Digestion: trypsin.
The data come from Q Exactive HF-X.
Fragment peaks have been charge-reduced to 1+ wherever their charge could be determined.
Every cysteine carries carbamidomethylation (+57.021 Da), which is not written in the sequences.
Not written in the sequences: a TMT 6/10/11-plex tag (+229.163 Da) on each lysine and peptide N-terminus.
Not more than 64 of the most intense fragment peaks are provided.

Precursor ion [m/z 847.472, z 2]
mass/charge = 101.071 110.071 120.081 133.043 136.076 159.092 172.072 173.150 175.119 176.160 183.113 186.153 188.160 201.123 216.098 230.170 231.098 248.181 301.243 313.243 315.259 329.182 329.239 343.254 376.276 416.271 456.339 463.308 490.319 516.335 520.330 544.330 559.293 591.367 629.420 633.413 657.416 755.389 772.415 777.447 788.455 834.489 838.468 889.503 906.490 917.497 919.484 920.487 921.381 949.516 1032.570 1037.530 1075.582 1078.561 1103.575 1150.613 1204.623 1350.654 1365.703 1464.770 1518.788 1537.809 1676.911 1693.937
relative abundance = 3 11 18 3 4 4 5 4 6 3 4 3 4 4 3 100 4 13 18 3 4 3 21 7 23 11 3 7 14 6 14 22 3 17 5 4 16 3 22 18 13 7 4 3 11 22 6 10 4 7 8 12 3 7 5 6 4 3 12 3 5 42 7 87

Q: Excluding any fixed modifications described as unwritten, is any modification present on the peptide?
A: No modification to report.

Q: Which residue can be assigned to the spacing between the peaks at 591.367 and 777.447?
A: The observed gap, 186.080, agrees with the residue mass of tryptophan (W), 186.079.

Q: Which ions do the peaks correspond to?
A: 101.071 [immonium Q] | 159.092 [immonium W] | 230.170 [intact tag] | 301.243 [a1] | 329.182 [int SQL] | 329.239 [b1] | 376.276 [y1] | 416.271 [b2] | 490.319 [y2] | 516.335 [a3] | 544.330 [b3] | 591.367 [y3] | 629.420 [a4] | 657.416 [b4] | 777.447 [y4] | 788.455 [b5] | 838.468 [prec-H2O(2+)] | 889.503 [a6] | 906.490 [y5] | 917.497 [b6] | 1037.530 [y6] | 1075.582 [a7] | 1103.575 [b7] | 1150.613 [y7] | 1204.623 [b8] | 1365.703 [y9] | 1693.937 [prec]

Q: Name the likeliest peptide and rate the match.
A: VSQLMEWTNK
Reliability: 0.99
Next best: none found

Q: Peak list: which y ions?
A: y1, y2, y3, y4, y5, y6, y7 and y9.

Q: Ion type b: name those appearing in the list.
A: b1, b2, b3, b4, b5, b6, b7 and b8.

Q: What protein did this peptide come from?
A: Dolichyl-diphosphooligosaccharide--protein glycosyltransferase subunit MAGT1 (MAGT1, Q9H0U3), residues 41 to 50.